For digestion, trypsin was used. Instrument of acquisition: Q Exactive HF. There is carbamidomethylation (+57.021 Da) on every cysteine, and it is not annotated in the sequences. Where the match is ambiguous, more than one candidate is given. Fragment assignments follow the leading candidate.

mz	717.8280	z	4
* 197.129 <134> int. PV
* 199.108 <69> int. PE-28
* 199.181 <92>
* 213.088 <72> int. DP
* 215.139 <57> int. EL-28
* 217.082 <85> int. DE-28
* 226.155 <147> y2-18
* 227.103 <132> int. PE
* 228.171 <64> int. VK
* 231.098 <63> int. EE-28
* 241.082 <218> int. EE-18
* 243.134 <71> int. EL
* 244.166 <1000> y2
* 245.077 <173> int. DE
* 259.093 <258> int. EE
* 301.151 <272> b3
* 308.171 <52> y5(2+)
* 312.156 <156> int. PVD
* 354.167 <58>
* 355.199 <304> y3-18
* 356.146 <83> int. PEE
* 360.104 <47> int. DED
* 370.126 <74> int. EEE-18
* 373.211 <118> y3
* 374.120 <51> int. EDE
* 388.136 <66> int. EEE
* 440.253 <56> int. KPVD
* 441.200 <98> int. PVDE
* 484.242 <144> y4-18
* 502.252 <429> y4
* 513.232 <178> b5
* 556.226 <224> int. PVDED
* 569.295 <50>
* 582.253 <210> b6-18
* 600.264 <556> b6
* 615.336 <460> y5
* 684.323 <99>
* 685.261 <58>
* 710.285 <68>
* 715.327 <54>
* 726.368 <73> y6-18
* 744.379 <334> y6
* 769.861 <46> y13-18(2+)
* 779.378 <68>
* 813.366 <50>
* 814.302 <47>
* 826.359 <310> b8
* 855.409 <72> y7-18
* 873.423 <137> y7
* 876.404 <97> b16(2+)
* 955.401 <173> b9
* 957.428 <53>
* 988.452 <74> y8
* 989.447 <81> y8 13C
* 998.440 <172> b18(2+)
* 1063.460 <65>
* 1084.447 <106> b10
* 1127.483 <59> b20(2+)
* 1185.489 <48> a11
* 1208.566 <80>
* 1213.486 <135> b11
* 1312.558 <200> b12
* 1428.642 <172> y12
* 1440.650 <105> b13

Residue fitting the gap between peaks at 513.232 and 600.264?
Between the peaks lies a gap of 87.032, matching serine (S), for which the residue mass is 87.032.

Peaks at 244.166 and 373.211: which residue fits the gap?
The peaks are 129.045 apart, matching glutamate (E) with residue mass 129.043.

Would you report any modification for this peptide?
Nope.

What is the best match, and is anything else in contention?
KGDPDSPEEEEVKPVDEDEELEEPK
How sure: 0.99

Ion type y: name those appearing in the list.
y2, y3, y4, y5, y6, y7, y8 and y12.

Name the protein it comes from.
TnT (TpnT, A0A7D5FZP1, Locusta migratoria), residues 326 to 350.